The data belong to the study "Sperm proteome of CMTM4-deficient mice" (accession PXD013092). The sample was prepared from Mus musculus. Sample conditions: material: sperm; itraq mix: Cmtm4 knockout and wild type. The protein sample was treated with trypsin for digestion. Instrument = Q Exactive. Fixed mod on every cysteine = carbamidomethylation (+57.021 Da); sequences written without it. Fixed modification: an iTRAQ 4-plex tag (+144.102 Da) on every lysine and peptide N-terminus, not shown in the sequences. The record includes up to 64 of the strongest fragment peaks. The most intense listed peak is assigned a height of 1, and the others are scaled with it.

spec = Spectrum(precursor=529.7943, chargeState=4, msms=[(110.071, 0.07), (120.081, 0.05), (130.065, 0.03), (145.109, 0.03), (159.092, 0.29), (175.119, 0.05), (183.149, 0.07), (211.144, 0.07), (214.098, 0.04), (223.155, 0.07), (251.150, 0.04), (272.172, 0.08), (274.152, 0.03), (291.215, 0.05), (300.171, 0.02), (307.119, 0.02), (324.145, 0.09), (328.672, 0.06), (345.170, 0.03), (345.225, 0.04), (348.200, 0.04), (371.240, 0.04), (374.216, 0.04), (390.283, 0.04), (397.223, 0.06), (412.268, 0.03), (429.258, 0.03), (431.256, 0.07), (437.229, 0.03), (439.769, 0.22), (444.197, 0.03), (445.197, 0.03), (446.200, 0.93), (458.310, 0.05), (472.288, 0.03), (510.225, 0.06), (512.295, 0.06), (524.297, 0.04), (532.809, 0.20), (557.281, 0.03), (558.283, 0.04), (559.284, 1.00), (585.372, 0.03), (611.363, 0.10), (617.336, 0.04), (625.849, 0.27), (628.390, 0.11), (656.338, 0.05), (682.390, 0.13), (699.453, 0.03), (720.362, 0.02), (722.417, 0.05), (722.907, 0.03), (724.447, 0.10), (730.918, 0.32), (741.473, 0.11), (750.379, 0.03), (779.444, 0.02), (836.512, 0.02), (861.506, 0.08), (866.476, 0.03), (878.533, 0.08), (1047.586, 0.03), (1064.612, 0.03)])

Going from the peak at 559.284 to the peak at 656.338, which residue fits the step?
The spacing comes out at 97.054. That corresponds to proline (P), residue mass 97.053.

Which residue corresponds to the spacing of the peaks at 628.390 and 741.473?
gap=113.083; residue=leucine or isoleucine (L/I); residue mass=113.084

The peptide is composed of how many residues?
Number of residues: 16.

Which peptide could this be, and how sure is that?
#1 EGDLPPLWWHIVTRPR (confident, 99%)

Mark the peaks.
ion	m/z
y1	175.119
y2	272.172
y5	628.390
y6	741.473
y6^2	371.240
y7	878.533
y7^2	439.769
y8	1064.612
y8^2	532.809
y9^2	625.849
y10^2	682.390
y11^2	730.918
y12^2	779.444
b1	274.152
b3	446.200
b4	559.284
b5	656.338
b7	866.476
y4-NH3	512.295
y5-NH3	611.363
y6-NH3	724.447
y7-NH3	861.506
y7-NH3^2	431.256
y8-NH3	1047.586
y8-NH3^2	524.297
y9-NH3^2	617.336
internal-LP-CO	183.149
internal-LP	211.144
internal-HI-CO	223.155
internal-HI	251.150
internal-LW	300.171
internal-WH	324.145
internal-PLW	397.223
internal-WHI	437.229
internal-WWH	510.225
internal-PLWWH	720.362
immonium H	110.071
immonium W	159.092
whole tag	145.109

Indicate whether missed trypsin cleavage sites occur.
None were missed.

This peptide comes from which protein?
NADH dehydrogenase [ubiquinone] 1 beta subcomplex subunit 9 (Ndufb9, Q9CQJ8), residues 160 to 175.

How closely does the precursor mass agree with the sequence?
Calculated m/z 529.7948 implies an error of -0.9 ppm.